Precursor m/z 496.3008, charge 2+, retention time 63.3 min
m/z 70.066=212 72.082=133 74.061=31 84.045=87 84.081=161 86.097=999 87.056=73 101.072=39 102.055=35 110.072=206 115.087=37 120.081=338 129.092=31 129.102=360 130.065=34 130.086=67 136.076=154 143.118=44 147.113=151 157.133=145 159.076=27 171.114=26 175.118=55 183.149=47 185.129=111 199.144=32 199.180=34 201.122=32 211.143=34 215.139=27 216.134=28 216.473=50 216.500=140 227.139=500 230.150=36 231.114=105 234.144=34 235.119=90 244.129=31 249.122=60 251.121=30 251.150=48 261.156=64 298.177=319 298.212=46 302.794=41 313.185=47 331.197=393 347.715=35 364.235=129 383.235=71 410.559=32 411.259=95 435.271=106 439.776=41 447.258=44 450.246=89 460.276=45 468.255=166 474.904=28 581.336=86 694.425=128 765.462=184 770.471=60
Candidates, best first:
#1 [+42.0106]-ALALIHPSK: confident, 99%
Mods: acetylation on the N-terminus | Chemical formula: C46H78N12O12 | Precursor error: +0.8 ppm | Backbone bonds with an ion: 8 of 8 | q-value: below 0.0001 | Protein: Zinc finger and SCAN domain-containing protein 26 (Zscan26, Q5RJ54) | Residues the ladder does not order: none
Marked peaks:
147.11	y1
234.14	y2
331.20	y3
468.26	y4
581.34	y5
694.43	y6
347.72	y6++
765.46	y7
383.24	y7++
439.78	y8++
227.14	b2
298.18	b3
411.26	b4
129.10	y1-H2O
130.09	y1-NH3
216.13	y2-H2O
313.19	y3-H2O
450.25	y4-H2O
199.14	a2
157.13	internal LA-CO
185.13	internal LA
235.12	internal HP
251.15	internal IH
298.21	internal LAL
364.24	internal LIH
435.27	internal ALIH
70.07	imm P
84.08	imm K-NH3
86.10	imm L/I
110.07	imm H

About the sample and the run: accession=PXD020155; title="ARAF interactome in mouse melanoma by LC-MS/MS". Sample species: Mus musculus. Sample conditions: strain: NRAS-mutated mouse melanoma cells; material: cultured melanoma cells; medium: HAM F-12 with 10% fetal bovine serum; extract: anti-ARAF immunoprecipitation, on-bead tryptic digest. The protease here was trypsin. Acquired on Q Exactive HF-X with HCD.